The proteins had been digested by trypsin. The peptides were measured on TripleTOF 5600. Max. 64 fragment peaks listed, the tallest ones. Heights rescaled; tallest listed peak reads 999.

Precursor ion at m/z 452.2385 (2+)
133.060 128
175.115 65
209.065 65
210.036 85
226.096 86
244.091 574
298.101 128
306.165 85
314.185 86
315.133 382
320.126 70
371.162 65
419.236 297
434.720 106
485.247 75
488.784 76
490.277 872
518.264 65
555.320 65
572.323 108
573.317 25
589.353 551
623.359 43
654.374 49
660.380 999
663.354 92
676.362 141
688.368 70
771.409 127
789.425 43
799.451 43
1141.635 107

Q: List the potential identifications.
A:
#1 DQAVAIMR	very strong, 99%

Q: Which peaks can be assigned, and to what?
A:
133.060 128 unknown
175.115 65 y1
209.065 65 unknown
210.036 85 unknown
226.096 86 unknown
244.091 574 b2
298.101 128 b3-NH3
306.165 85 y2
314.185 86 unknown
315.133 382 b3
320.126 70 unknown
371.162 65 unknown
419.236 297 y3
434.720 106 unknown
485.247 75 unknown
488.784 76 unknown
490.277 872 y4
518.264 65 unknown
555.320 65 unknown
572.323 108 y5-NH3
573.317 25 unknown
589.353 551 y5
623.359 43 unknown
654.374 49 unknown
660.380 999 y6
663.354 92 unknown
676.362 141 unknown
688.368 70 unknown
771.409 127 y7-NH3
789.425 43 unknown
799.451 43 unknown
1141.635 107 unknown

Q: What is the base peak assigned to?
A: m/z 660.380 corresponds to y6, i.e. the last 6 residues (AVAIMR), charge 1+.

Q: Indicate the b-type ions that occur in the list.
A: b2 and b3.

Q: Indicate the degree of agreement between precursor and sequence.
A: Taking 452.2395 as the calculated m/z, the error equals -2.1 ppm.